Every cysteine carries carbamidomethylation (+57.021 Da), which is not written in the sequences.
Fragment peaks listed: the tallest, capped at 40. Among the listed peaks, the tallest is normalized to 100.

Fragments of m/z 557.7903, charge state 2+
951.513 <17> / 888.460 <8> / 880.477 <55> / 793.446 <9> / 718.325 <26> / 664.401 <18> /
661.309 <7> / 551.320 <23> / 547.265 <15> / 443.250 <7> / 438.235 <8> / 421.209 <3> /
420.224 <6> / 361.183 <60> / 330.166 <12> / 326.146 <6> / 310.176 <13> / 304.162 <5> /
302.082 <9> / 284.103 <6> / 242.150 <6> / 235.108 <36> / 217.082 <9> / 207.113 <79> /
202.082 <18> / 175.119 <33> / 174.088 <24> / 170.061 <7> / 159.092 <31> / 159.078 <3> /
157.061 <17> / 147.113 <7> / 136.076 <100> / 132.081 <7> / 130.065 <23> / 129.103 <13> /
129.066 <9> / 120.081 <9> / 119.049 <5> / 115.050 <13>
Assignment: YASEILQYK 0.99
Mods: none
Chemical formula: C52H79N11O16
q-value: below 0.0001
Protein: UvrABC system protein A (BSQ49_05845, A0A3S6QPB0)
Residues: 586-594
Protein's organism: Liquorilactobacillus hordei
Observed mass: 1113.566 Da
Peak labels:
951.513 <17> [y8] / 888.460 <8> [n/a] / 880.477 <55> [y7] / 793.446 <9> [y6] / 718.325 <26> [n/a] / 664.401 <18> [y5] /
661.309 <7> [n/a] / 551.320 <23> [y4] / 547.265 <15> [n/a] / 443.250 <7> [int(SEIL)] / 438.235 <8> [y3] / 421.209 <3> [y3-NH3] /
420.224 <6> [y3-H2O] / 361.183 <60> [n/a] / 330.166 <12> [int(SEI)] / 326.146 <6> [n/a] / 310.176 <13> [y2] / 304.162 <5> [n/a] /
302.082 <9> [n/a] / 284.103 <6> [n/a] / 242.150 <6> [int(LQ)] / 235.108 <36> [b2] / 217.082 <9> [int(SE)] / 207.113 <79> [a2] /
202.082 <18> [n/a] / 175.119 <33> [n/a] / 174.088 <24> [n/a] / 170.061 <7> [n/a] / 159.092 <31> [n/a] / 159.078 <3> [int(AS)] /
157.061 <17> [n/a] / 147.113 <7> [y1] / 136.076 <100> [Imm-Y] / 132.081 <7> [n/a] / 130.065 <23> [n/a] / 129.103 <13> [y1-H2O] /
129.066 <9> [n/a] / 120.081 <9> [n/a] / 119.049 <5> [n/a] / 115.050 <13> [n/a]

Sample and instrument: The digesting enzyme was trypsin. Fragmentation by HCD; spectra measured on Q Exactive HF.